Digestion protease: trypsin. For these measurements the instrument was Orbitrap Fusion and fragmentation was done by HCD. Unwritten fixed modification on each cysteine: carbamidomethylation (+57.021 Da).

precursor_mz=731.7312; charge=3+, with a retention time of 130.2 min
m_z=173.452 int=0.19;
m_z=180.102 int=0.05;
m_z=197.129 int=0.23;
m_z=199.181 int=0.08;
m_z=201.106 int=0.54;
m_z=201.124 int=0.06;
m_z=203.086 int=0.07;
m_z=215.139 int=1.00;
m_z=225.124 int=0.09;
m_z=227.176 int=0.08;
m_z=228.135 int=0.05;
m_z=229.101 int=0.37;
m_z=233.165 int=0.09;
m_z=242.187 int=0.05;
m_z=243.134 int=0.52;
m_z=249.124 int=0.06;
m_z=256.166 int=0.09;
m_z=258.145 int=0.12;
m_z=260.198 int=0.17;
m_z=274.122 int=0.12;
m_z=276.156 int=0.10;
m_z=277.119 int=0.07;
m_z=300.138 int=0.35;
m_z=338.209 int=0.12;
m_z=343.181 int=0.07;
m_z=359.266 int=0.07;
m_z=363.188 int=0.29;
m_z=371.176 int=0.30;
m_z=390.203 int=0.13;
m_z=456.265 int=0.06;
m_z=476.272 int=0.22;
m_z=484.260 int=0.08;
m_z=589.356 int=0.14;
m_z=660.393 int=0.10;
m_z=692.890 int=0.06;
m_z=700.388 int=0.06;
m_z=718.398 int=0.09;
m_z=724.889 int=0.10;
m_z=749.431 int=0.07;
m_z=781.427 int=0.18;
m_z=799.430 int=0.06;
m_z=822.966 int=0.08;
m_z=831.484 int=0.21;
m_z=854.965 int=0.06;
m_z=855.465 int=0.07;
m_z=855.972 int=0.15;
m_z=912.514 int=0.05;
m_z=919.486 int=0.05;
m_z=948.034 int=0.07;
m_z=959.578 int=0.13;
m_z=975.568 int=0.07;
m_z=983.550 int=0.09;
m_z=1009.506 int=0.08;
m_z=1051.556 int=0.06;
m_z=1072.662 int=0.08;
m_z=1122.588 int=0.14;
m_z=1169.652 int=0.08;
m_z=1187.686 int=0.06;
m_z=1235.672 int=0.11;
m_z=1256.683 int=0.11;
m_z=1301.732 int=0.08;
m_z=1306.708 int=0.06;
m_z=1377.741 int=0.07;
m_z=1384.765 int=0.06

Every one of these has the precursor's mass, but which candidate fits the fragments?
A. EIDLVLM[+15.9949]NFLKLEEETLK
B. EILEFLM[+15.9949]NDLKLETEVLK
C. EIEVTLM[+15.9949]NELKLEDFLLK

Best fit: B
For the b and y ions, the match counts are 2 for A, 14 for B and 2 for C.

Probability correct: 0.99
Fragment annotation: 260.198 [y2]; 359.266 [y3]; 589.356 [y5]; 718.398 [y6]; 831.484 [y7]; 959.578 [y8]; 1072.662 [y9]; 1187.686 [y10]; 1301.732 [y11]; 724.889 [y12^2]; 781.427 [y13^2]; 854.965 [y14^2]; 919.486 [y15^2]; 243.134 [b2]; 242.187 [y2-H2O]; 700.388 [y6-H2O]; 1384.765 [y12-CH4SO]; 692.890 [y12-CH4SO^2]; 749.431 [y13-CH4SO^2]; 822.966 [y14-CH4SO^2]; 225.124 [b2-H2O]; 338.209 [b3-H2O]; 215.139 [a2]; 390.203 [int. LEF]; 855.465 [y14^2 iso1]; 855.972 [y14^2 iso2]